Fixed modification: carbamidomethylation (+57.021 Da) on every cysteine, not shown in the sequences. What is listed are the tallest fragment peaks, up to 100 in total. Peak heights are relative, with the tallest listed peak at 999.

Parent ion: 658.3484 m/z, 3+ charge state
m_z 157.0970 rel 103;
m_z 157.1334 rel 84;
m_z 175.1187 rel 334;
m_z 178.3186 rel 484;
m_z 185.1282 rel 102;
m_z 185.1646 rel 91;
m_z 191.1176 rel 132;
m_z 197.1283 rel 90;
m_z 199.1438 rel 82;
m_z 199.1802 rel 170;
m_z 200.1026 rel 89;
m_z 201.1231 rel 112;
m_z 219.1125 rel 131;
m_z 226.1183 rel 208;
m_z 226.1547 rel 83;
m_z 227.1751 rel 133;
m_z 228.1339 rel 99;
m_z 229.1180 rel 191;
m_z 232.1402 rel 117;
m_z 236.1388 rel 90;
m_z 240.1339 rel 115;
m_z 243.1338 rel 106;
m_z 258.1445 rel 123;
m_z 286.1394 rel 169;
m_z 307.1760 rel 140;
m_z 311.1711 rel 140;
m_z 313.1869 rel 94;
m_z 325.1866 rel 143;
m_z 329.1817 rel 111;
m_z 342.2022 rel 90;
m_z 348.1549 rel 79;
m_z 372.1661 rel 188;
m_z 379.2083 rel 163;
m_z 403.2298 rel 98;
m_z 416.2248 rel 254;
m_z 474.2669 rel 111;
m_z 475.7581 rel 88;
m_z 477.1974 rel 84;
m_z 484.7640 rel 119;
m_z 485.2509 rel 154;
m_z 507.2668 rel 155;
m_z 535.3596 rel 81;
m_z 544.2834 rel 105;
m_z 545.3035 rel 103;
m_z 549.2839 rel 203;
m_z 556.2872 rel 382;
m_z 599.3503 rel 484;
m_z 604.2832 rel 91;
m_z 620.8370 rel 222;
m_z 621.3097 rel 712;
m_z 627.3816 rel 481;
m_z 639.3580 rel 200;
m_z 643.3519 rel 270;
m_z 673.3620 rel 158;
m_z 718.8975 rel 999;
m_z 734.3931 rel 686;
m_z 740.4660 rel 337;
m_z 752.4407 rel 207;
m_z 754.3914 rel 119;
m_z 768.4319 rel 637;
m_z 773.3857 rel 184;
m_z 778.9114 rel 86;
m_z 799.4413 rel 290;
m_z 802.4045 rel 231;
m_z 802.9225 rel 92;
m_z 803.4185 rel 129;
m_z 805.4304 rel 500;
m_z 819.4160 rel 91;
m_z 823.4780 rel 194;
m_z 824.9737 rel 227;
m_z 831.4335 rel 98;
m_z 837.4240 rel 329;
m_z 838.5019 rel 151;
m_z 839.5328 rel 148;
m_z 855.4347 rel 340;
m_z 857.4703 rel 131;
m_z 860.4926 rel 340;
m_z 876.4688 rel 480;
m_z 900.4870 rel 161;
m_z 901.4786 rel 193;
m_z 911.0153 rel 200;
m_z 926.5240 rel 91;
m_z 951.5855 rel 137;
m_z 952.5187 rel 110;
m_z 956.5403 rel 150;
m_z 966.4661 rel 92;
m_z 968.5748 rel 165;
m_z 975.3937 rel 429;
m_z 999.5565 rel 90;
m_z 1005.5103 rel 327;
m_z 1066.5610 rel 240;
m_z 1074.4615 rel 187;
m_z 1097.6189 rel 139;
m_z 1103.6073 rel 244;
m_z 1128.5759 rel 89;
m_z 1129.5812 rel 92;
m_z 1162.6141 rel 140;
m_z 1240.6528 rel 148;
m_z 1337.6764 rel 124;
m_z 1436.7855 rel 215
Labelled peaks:
175.1187,y1
232.1402,y2
379.2083,y3
507.2668,y4
621.3097,y5
734.3931,y6
805.4304,y7
876.4688,y8
1005.5103,y9
372.1661,b3
485.2509,b4
556.2872,b5
754.3914,b7
855.4347,b8
484.7640,b9^2
549.2839,b10^2
604.2832,y5-17
837.4240,b8-18
475.7581,b9-18^2
Ranking: {"AYHIAPTTLEAALNQFGR": 0.99}
Modified residues: none; Formula: C89H137N25O26; Calculated mass: 1972.0167 Da; Intensity explained: 28%; Backbone bonds with an ion: 14 of 17; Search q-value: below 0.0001; Residues whose order the peaks leave open: A1-H3, P6-T7

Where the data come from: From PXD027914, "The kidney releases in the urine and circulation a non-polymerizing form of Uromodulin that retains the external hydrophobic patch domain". Cleaved with trypsin. The peptide ions were fragmented by HCD.